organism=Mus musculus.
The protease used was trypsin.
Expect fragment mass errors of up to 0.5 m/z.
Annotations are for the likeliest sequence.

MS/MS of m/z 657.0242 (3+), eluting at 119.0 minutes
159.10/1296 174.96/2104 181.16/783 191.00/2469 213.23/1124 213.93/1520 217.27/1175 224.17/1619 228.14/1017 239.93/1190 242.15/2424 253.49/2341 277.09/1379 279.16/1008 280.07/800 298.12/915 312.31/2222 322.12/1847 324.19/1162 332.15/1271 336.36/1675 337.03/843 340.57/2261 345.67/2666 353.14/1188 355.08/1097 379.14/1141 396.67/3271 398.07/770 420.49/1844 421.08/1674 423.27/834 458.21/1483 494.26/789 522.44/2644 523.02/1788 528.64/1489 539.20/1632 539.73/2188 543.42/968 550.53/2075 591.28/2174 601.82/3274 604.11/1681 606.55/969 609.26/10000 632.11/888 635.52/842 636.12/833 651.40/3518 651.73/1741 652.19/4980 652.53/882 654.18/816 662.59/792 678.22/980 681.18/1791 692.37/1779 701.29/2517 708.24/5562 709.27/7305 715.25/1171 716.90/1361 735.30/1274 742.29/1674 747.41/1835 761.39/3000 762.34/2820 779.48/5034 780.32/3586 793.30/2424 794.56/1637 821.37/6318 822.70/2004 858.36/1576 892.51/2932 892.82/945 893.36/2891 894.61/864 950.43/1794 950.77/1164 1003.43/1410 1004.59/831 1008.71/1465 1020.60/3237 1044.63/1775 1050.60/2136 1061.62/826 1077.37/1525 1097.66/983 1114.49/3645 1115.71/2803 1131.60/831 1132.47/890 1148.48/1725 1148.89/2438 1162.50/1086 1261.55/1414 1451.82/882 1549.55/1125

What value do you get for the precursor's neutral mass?
1968.051 Da; that is (m/z − 1.00728) times 3.

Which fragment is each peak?
322.12: y2, 550.53: y4, 651.40: y5, 779.48: y6, 892.51: y7, 1020.60: y8, 1148.48: y9, 1261.55: y10, 681.18: y11++, 522.44: b4, 609.26: b5, 708.24: b6, 821.37: b7, 539.73: b9++, 277.09: b2-NH3, 591.28: b5-H2O, 494.26: a4

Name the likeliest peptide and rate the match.
RHLDSVLQQLQTEVFR, almost certain

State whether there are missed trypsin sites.
1 missed: after R1.